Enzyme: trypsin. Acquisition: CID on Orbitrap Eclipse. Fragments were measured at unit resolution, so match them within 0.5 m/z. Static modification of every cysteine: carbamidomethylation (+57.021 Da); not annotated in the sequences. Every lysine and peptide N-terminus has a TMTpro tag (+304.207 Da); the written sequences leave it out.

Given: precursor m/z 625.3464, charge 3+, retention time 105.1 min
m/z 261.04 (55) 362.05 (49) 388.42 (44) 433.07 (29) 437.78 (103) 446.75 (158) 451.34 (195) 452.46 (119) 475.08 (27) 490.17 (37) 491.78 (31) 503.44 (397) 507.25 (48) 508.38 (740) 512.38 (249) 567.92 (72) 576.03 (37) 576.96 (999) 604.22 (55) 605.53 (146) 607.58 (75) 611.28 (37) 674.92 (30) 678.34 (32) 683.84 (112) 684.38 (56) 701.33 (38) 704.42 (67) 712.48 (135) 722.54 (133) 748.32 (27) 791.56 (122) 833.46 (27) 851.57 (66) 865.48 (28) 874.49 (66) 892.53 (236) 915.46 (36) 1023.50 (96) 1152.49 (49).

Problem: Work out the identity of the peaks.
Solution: 451.34 -> y1, 508.38 -> y2, 722.54 -> y4, 851.57 -> y5, 491.78 -> y6²⁺, 678.34 -> b3, 791.56 -> b4, 892.53 -> b5, 446.75 -> b5²⁺, 1023.50 -> b6, 512.38 -> b6²⁺, 1152.49 -> b7, 576.96 -> b7²⁺, 683.84 -> b9²⁺, 605.53 -> y3-H2O, 704.42 -> y4-H2O, 833.46 -> y5-H2O, 874.49 -> b5-H2O, 437.78 -> b5-H2O²⁺, 503.44 -> b6-H2O²⁺, 567.92 -> b7-H2O²⁺, 674.92 -> b9-H2O²⁺

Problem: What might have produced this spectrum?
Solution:
#1 FPELTMEVDGK 99%